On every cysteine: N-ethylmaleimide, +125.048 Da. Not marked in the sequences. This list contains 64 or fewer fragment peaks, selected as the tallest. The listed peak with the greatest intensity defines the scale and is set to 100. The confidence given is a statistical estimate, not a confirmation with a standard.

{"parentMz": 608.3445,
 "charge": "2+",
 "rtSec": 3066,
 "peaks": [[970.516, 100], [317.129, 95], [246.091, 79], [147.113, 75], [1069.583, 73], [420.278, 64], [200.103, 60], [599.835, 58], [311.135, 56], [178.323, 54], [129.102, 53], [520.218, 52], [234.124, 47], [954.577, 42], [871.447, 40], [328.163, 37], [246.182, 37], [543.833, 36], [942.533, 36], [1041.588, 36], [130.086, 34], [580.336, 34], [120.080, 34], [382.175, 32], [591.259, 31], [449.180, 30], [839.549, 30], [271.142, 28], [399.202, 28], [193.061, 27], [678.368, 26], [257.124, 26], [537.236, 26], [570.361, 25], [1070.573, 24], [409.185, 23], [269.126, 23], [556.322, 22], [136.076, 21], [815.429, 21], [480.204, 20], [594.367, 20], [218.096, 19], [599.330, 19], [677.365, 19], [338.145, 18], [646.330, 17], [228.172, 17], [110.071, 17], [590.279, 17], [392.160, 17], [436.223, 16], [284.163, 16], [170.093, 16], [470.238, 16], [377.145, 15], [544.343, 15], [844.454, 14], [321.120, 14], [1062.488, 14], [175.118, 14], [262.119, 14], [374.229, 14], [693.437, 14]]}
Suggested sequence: NFDLRPGAVVK, 0.99
Chemical formula: C55H90N16O15; Error: -2.2 ppm; Matched intensity: 41%; Stretches of unproven order: N1-F2, L4-R5, P6-A8
Peak annotations: 120.080 imm F; 129.102 y1-H2O; 130.086 y1-NH3; 147.113 y1; 228.172 y2-H2O; 234.124 a2; 246.182 y2; 262.119 b2; 377.145 b3; 420.278 y8++; 436.223 b8++; 570.361 y6; 599.330 p-H2O++; 599.835 p-NH3++; 646.330 b5; 839.549 y8; 871.447 b8; 954.577 y9; 970.516 b9; 1041.588 a10; 1069.583 b10

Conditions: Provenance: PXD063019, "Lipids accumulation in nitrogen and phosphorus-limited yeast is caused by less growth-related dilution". Species listed for the study: Yarrowia lipolytica and Rhodotorula toruloides. Peptides were produced with trypsin as the protease. Ions fragmented via HCD.